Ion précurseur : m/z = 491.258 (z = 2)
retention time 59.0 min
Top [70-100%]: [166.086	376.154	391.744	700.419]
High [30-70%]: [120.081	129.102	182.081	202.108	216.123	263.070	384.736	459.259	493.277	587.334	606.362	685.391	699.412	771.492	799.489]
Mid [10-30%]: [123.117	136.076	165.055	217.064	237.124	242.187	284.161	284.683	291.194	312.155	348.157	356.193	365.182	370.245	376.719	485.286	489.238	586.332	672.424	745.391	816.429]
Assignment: M[Oxidation]DILKQAF
Est. probability: 99%
Molecular formula: C44H72N10O13S; Calculated monoisotopic mass: 980.5001 Da; Matched intensity: 40%; Bond coverage: 6 of 7; From protein: Coiled-coil and C2 domain-containing protein 1A (CC2D1A, Q6P1N0); Organism: Homo sapiens; Precursor neutral mass: 980.501 Da
Assignments: 166.086 [y1+] | 237.124 [y2+] | 365.182 [y3+] | 493.277 [y4+] | 606.362 [y5+] | 263.070 [b2+] | 376.154 [b3+] | 489.238 [b4+] | 745.391 [b6+] | 816.429 [b7+] | 312.155 [b3-CH4SO+] | 348.157 [a3+] | 459.259 [p-CH4SO++] | 370.245 [int(LKQ)] | 120.081 [F immonium]

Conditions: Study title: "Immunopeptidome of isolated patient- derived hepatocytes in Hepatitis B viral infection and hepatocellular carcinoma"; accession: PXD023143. The analysed material came from Homo sapiens. Conditions of this sample: extract: HLA-I bound peptides (immunoprecipitation). Keep in mind that nobody digested this sample with a protease before measuring it. MS2 spectra: HCD, acquired on Orbitrap Fusion Lumos.